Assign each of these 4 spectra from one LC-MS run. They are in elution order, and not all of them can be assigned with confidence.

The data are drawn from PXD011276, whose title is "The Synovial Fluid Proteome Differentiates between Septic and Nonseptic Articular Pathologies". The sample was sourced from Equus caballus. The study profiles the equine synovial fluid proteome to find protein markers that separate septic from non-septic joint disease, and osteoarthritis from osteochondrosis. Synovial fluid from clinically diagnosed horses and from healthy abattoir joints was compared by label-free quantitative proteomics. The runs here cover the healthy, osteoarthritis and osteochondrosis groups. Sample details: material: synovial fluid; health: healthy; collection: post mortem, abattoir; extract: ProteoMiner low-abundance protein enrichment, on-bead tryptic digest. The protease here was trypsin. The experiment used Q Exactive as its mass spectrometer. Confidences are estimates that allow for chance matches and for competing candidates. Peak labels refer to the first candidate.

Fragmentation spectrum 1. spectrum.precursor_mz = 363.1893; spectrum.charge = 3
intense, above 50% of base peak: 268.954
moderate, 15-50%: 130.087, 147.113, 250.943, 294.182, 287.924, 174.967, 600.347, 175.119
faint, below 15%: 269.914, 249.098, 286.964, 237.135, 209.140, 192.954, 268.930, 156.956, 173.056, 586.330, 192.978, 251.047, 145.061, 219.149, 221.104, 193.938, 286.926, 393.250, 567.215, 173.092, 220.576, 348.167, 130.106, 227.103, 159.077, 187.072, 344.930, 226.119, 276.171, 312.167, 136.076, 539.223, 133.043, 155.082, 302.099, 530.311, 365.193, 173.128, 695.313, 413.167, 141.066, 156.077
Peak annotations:
147.113 → y1 +K
294.182 → y2 +F
393.250 → y3 +V
530.311 → y4 +H
695.313 → b6
130.087 → y1-NH3
276.171 → y2-H2O
226.119 → b2-H2O
227.103 → b2-NH3
413.167 → b4-NH3
302.099 → int. DGE
365.193 → int. QHV
Potential peptides:
1. KDGEQHVFK (prob. 0.80)
Neutral mass: 1086.546 Da

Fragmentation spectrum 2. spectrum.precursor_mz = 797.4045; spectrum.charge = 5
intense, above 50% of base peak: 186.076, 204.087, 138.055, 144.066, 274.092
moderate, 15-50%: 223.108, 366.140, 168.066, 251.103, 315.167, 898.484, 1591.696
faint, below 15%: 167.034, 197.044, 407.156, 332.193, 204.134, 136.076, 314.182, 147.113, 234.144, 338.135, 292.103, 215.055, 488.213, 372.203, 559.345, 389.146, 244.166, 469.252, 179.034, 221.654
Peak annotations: -
Potential peptides: no peptide assigned
Neutral mass: 3981.986 Da

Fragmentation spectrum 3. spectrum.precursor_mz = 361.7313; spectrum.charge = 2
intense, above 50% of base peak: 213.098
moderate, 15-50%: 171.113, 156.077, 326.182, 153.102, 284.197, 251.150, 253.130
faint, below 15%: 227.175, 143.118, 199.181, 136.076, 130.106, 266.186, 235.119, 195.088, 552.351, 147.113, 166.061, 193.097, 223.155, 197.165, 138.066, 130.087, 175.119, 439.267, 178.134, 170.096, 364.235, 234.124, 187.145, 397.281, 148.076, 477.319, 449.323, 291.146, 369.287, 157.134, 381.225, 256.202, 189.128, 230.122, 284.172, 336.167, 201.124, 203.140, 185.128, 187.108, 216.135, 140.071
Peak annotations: -
Potential peptides: none found
Neutral mass: 721.448 Da

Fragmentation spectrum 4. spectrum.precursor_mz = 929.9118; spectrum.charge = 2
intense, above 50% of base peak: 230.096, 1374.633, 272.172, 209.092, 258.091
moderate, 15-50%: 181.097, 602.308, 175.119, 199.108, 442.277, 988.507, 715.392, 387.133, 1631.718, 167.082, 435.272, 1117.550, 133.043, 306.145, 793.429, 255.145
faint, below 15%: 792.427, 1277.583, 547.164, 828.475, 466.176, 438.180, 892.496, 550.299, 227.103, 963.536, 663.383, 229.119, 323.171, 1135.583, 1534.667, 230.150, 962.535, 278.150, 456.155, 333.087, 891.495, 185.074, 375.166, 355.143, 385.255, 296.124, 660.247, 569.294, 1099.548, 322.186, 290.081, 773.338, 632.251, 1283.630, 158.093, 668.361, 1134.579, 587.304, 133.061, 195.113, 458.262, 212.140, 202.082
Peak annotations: -
Potential peptides: unidentified
Neutral mass: 1857.809 Da
Part of the spectrum fits: EVTKEVVNSEDGSDC[Carbamidomethyl]GDAVELDLFR [z=3] - y1 175.119, b2 229.119, y2 322.186, y3 435.272, b4 458.262, y4 550.299, b5 587.304, y5 663.383, y6 792.427, y7 891.495, y8 962.535, y10 1134.579, b13 1374.633